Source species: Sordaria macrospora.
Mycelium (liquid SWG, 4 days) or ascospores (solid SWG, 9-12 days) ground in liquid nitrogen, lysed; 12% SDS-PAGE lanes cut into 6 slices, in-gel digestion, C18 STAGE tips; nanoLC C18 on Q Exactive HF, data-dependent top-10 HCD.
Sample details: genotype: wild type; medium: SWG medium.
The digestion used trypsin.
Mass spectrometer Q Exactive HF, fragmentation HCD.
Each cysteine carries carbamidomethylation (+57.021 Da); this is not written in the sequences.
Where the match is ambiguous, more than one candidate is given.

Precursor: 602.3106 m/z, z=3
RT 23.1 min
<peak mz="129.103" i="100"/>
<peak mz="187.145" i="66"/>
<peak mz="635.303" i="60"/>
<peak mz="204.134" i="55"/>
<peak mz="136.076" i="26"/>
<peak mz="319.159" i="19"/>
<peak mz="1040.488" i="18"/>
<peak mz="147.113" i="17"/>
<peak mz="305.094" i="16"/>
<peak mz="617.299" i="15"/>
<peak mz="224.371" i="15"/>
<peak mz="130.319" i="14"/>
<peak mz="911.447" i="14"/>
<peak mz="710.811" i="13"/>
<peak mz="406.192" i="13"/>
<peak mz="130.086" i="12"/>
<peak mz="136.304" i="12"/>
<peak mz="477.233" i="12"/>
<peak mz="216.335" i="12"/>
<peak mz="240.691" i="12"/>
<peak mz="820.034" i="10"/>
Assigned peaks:
* 147.11 = y1
* 204.13 = y2
* 319.16 = y3
* 406.19 = y4
* 477.23 = y5
* 635.30 = y7
* 911.45 = y9
* 1040.49 = y10
* 129.10 = y1-H2O
* 130.09 = y1-NH3
* 617.30 = y7-H2O
* 136.08 = imm(Y)
Putative peptide: KAIDSHLEYISAASDGK, probability 99%
Explained intensity: 68%
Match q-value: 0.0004
Protein: Carnitine O-acetyltransferase, mitochondrial (SMACR_01845, A0A8S9A5W8)